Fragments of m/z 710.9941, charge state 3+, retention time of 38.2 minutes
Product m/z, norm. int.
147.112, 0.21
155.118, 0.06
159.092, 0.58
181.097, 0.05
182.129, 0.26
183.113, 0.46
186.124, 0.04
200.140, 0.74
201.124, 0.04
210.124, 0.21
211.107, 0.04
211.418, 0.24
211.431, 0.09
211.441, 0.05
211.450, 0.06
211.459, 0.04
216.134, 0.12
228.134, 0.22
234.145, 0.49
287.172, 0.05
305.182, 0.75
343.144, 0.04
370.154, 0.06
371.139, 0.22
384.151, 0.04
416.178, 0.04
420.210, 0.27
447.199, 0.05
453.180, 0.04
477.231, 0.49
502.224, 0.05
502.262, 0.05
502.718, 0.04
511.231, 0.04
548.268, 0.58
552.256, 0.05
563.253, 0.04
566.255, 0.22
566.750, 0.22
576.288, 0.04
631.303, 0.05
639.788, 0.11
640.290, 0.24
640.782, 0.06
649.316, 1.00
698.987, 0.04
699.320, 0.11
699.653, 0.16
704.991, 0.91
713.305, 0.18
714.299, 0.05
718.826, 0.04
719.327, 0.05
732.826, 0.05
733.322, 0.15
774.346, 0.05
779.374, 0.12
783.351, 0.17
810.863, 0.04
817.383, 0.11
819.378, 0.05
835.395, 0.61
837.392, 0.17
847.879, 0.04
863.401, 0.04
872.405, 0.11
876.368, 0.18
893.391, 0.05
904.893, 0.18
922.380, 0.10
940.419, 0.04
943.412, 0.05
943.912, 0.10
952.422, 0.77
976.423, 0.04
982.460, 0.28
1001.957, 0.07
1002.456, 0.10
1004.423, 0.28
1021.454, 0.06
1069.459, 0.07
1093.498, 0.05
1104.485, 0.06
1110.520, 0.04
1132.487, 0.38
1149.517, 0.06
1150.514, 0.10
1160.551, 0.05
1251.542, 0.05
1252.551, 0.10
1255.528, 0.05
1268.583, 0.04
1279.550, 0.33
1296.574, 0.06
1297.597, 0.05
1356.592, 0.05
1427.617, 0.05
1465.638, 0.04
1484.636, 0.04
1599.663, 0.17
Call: QVC[+57.0215]ADRYQQFWTAGN[+0.9840]ASK
Chance of being right: 99%
Close rivals: -
PTMs: carbamidomethylation on C3 and deamidation on N15 | Molecular formula: C92H135N27O30S | Calculated mass: 2129.9589 Da | From protein: Fructose-bisphosphate aldolase class 2 (fbaA, Q55664) | Order not shown by the fragments: A4-D5, R6-Y7
Fragment ions: {"y7+": 649.316, "precursor-H2O+++": 704.991, "y16++": 952.422, "y3+": 305.182, "a2+": 200.140, "y8+": 835.395, "y6+": 548.268, "W immonium": 159.092, "y5+": 477.231, "y2+": 234.145, "b9-NH3+": 1132.487, "b10-NH3+": 1279.550, "b8-NH3+": 1004.423, "y9+": 982.460, "y4+": 420.210, "b3-NH3+": 371.139, "b9-NH3++": 566.750, "b9-H2O++": 566.255, "b2+": 228.134, "b2-H2O+": 210.124, "y1+": 147.112, "b15-H2O++": 904.893, "b6-NH3+": 713.305, "b7-NH3+": 876.368, "b12-H2O++": 783.351, "b11-NH3++": 733.322, "y2-H2O+": 216.134, "y13++": 779.374, "b10-H2O++": 639.788, "y15++": 872.405, "y8-H2O+": 817.383, "y17++ isotope": 1002.456, "y16-NH3++": 943.912, "y17++": 1001.957, "b8+": 1021.454, "b3-H2O+": 370.154, "b9+": 1149.517, "b10+": 1296.574, "b11-H2O++": 732.826, "b8-H2O++": 502.224, "y10-NH3+": 1093.498, "y16-H2O++": 943.412, "b7++": 447.199, "y7-H2O+": 631.303, "y3-H2O+": 287.172, "b7+": 893.391, "y15-H2O++": 863.401, "b8++": 511.231, "b2-NH3+": 211.107, "a10+": 1268.583, "b16-H2O++": 940.419, "b14-NH3++": 847.879, "y10+": 1110.520, "b8-NH3++": 502.718, "b11-NH3+": 1465.638, "int RYQQ": 576.288, "int DRYQ": 563.253}

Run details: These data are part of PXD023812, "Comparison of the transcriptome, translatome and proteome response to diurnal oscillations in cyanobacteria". Sample: Synechocystis sp. PCC 6803 substr. GT-I. Recorded for this sample: strain: PCC 6803 substrain GT-I; material: cells; medium: BG-11; setting: turbidostat photobioreactor, artificial day-night light regime, 7% CO2. The enzyme used for digestion was trypsin. Acquired on Q Exactive HF with HCD.